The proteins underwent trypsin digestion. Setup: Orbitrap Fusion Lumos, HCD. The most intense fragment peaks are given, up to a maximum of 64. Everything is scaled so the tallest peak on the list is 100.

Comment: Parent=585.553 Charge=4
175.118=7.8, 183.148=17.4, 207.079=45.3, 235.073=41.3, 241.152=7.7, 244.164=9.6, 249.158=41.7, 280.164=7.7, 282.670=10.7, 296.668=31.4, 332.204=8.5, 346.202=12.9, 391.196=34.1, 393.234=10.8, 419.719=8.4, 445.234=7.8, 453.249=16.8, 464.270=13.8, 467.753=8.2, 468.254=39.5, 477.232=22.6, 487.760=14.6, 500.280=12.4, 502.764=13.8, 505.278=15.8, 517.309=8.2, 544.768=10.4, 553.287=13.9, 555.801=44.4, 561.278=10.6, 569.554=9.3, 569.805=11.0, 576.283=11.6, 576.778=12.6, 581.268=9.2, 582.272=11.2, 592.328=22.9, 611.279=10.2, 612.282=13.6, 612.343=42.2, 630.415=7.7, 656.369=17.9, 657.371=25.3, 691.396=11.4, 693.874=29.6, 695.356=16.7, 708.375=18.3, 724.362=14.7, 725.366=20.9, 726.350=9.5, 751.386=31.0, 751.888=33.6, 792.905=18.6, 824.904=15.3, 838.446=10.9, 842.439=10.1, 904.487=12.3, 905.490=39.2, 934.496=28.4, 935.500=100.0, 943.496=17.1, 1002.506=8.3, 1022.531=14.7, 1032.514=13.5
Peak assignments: y1 175.118, y7³⁺ 280.164, b5²⁺ 296.668, b6²⁺ 346.202, b3 393.234, b7²⁺ 419.719, b4 464.270, b8²⁺ 477.232, y9²⁺ 505.278, y10²⁺ 555.801, p-CH4SO⁴⁺ 569.554, p-CH4SO⁴⁺ isotope 569.805, b5 592.328, y11²⁺ 612.343, b6 691.396, y12²⁺ 693.874, y6-NH3 708.375, y13²⁺ 751.386, y13²⁺ isotope 751.888, y14-CH4SO²⁺ 792.905, y14²⁺ 824.904
Top hit: RVHAQVM[Oxidation]DYLTNGIPERPAR
ID confidence: 0.99
Modifications: oxidation on M7 | Elemental formula: C100H163N33O30S | Theoretical neutral mass: 2338.1964 Da | Share of listed intensity explained: 34% | Bonds covered: 11 of 19 | Observed mass: 2338.183 Da | Order not shown by the fragments: R1-H3, N12-G13, I14-A19